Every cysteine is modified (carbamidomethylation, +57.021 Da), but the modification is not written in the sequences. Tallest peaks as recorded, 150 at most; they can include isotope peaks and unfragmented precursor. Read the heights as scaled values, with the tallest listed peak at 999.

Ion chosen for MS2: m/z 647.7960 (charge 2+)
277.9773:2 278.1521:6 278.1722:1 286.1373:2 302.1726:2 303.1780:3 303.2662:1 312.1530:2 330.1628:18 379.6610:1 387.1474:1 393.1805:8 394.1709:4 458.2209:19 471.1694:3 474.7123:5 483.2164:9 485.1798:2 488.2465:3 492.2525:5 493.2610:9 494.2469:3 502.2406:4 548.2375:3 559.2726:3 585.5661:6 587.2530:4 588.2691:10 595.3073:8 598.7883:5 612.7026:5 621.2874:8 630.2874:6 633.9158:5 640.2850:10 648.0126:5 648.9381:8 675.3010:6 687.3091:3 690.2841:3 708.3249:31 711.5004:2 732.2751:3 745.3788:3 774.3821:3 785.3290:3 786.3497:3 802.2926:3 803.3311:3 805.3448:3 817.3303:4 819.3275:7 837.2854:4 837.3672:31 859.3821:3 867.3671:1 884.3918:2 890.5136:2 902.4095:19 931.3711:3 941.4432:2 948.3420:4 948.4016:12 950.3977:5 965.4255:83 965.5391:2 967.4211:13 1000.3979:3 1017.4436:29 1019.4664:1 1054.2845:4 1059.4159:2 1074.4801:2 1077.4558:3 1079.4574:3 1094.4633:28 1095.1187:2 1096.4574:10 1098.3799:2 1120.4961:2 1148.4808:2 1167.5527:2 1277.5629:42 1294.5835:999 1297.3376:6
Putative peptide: K(+72.02)EQESEVDMK [90%]
Modifications: lactylation on K1 | Mass error: +1.2 ppm | Explained intensity: 82% | Source protein: NADH dehydrogenase [ubiquinone] iron-sulfur protein 8, mitochondrial (Ndufs8, Q8K3J1) | Position in protein: 42-51 | Neutral mass: 1293.577 Da
Peak labels:
1294.58,parent
965.43,y8
708.32,y6
837.37,y7
1017.44,b8
1094.46,y9
902.41,b7
458.22,b3
330.16,b2
948.40,y8-NH3
483.22,y8^2+
621.29,y5
393.18,y3
278.15,y2
492.25,y4
1000.40,b8-NH3
785.33,b6-H2O
803.33,b6
1077.46,y9-NH3
1148.48,b9
312.15,b2-H2O
302.17,a2
884.39,b7-H2O

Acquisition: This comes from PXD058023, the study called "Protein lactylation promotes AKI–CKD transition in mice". organism=Mus musculus. Sample conditions: material: kidney. The protease here was trypsin. Measured on timsTOF Pro. The peak lists were processed by MaxQuant, which moves fragments of known charge to their 1+ m/z.